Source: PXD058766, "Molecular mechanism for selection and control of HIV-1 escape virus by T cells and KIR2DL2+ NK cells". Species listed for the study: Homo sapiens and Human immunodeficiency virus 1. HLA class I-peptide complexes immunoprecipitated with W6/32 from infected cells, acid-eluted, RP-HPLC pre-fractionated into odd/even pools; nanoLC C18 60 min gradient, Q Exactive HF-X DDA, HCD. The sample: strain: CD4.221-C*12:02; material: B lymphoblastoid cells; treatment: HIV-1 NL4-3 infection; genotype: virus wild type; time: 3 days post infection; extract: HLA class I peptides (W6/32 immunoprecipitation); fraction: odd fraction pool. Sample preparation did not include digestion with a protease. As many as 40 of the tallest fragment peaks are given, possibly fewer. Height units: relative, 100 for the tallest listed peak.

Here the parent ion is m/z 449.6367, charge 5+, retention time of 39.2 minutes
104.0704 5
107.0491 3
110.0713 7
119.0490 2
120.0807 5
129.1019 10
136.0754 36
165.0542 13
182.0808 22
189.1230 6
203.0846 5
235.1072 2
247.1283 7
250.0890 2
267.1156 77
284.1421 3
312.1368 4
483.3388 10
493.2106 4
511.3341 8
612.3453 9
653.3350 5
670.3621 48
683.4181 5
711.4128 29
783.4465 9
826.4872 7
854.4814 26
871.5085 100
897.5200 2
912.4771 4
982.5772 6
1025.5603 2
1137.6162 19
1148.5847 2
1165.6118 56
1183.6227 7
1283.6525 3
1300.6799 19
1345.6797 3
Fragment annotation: b2++ +KK = 129.1019, imm H = 110.0713, imm F = 120.0807, imm Y = 136.0754
Match: KKYTEYSFRVVAYNKHGPG 60%
Measured neutral mass: 2243.147 Da